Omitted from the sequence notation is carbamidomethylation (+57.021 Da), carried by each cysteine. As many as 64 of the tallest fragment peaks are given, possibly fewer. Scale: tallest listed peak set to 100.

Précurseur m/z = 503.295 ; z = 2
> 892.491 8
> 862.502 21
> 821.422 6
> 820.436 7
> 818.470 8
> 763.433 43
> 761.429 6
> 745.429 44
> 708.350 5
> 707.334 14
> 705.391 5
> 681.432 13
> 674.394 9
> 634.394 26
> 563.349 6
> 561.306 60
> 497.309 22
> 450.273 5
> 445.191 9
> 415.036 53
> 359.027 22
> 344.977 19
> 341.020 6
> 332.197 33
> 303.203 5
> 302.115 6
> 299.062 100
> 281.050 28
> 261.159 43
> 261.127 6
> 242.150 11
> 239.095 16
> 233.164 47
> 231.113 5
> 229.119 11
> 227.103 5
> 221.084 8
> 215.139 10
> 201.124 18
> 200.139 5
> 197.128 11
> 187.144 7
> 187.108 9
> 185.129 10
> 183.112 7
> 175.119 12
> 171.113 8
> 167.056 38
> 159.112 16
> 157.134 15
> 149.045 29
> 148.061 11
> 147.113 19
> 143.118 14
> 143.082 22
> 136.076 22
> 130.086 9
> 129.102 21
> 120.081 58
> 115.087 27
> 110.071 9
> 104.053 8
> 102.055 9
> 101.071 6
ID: LFALPGM(+15.99)IK
Chance of being right: 99%
Intensity explained: 34%
Bonds covered: 5 of 8
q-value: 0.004
Neutral mass: 1004.575 Da
Residues whose order the peaks leave open: P5-I8
What each peak is: immonium M 104.053; immonium F 120.081; y1-H2O 129.102; y1-NH3 130.086; y1 147.113; a2 233.164; b2 261.159; internal PGM(+15.99) 302.115; b3 332.197; y5-CH4SO 497.309; y5 561.306; y6 674.394; y7-CH4SO 681.432; y7 745.429; y8 892.491

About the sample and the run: Proteolysis was carried out with trypsin. Instrument: Orbitrap Exploris 480; fragmentation: HCD.